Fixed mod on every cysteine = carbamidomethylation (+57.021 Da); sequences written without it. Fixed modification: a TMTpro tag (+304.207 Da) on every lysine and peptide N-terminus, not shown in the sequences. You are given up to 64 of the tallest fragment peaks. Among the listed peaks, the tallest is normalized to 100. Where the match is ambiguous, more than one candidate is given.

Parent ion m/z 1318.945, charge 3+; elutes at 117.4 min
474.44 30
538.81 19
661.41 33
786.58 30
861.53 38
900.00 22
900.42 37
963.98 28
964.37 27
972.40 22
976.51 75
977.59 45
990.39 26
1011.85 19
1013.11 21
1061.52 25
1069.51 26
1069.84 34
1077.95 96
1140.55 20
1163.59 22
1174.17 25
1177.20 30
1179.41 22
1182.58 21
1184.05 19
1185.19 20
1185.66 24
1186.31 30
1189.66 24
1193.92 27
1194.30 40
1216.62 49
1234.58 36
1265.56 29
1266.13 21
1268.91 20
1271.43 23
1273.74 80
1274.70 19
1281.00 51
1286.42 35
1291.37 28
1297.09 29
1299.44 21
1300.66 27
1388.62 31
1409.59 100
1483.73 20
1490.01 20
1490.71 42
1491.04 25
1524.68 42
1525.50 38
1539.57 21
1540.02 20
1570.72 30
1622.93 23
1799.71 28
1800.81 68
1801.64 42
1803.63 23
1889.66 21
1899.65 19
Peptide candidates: {"GSLVVTN(deam)GGVEHDLDQIDYIDSCTAEEEEAEVR": 0.85}
PTMs: deamidation on N7
Calculated monoisotopic mass: 3953.8285 Da
Matched intensity: 46%
From protein: DISP complex protein LRCH3 (LRCH3, Q96II8)
Location: 359-391
Neutral mass: 3953.813 Da
Order not fixed by the main ion series: G1-V4, V5-N7, G8-V10, E11-D13, L14-D15, I17-D18, Y19-I20, S22-T24, A30-R33
Assigned peaks: 474.44 y4, 661.41 b4, 861.53 y7 or b6, 900.42 b15^2, 963.98 b16^2, 972.40 y8-H2O, 976.51 b7, 977.59 b7 13C, 990.39 y8, 1061.52 y9, 1077.95 b18^2, 1184.05 y20-H2O^2, 1189.66 b10, 1273.74 b21^2, 1300.66 b11-H2O, 1409.59 y12, 1490.01 y26^2, 1524.68 y13, 1525.50 y13 13C, 1570.72 b13, 1800.81 y15, 1801.64 y15 13C

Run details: Organism: Homo sapiens. Sample details: strain: Ramos; material: cells; extract: streptavidin enrichment of probe-labelled proteins (protein-directed ABPP); method: TMT multiplex, MS3, Orbitrap; multiplexed conditions: DMSO or competitors FWG-1A, FWG-1B, FWG-2A, FWG-2B (50 µM, 3 h) followed by alkyne probes FWG-3A, FWG-3B, FWG-4A, FWG-4B (10 µM, 1 h); fraction: 04. The protease used was trypsin. Which fragmentation method? CID. The fragment scans are low resolution (about ±0.5 m/z).